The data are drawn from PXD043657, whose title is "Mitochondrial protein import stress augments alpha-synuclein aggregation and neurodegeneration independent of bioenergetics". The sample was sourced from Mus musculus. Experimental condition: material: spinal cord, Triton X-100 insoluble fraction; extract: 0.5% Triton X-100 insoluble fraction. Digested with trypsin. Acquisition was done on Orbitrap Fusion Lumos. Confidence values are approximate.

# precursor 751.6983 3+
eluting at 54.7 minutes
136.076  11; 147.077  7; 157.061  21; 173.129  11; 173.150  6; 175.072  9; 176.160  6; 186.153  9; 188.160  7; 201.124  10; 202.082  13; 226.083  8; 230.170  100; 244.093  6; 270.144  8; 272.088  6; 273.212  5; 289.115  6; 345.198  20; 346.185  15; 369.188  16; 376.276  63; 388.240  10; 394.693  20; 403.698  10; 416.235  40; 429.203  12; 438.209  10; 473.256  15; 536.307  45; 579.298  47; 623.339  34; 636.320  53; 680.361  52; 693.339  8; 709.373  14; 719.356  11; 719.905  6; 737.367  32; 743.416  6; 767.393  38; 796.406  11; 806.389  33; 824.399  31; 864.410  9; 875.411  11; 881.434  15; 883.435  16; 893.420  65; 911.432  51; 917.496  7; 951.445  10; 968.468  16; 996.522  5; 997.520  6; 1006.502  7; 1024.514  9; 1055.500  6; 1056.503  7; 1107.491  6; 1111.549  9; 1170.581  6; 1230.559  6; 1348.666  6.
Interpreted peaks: 376.276 [y1 +K(tmt)], 536.307 [y2 +C(cam)], 623.339 [y3 +S], 680.361 [y4 +G], 767.393 [y5 +S], 881.434 [y6 +N], 968.468 [y7 +S], 1055.500 [y8 +S], 345.198 [b1 +(tmt)-D], 416.235 [b2 +A], 579.298 [b3 +Y], 636.320 [b4 +G], 737.367 [b5 +T], 824.399 [b6 +S], 911.432 [b7 +S], 1024.514 [b8 +L], 1111.549 [b9 +S], 864.410 [y6-NH3], 951.445 [y7-NH3], 719.356 [b5-H2O], 806.389 [b6-H2O], 893.420 [b7-H2O], 1006.502 [b8-H2O], 388.240 [a2], 709.373 [a5], 796.406 [a6], 883.435 [a7], 996.522 [a8], 147.077 [SS-CO internal], 157.061 [SS-H2O internal], 173.129 [SL-CO internal], 175.072 [SS internal], 201.124 [SL internal], 202.082 [SN internal], 289.115 [SSN internal], 136.076 [immonium Y], 230.170 [cleaved tag], 997.520 [a8 iso1], 1056.503 [y8 iso1]
Candidates:
1. (tmt)-DAYGTSSLSSSSNSGSC(cam)K(tmt) (confidence 0.99)
Modifications: a TMT 6/10/11-plex tag on the N-terminus, carbamidomethylation on C17 and a TMT 6/10/11-plex tag on K18
Molecular formula: C85[13C]8H151N23[15N]2O37S
Monoisotopic mass: 2252.0633 Da
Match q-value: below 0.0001
Precursor neutral mass: 2252.073 Da
Order not fixed by the main ion series: none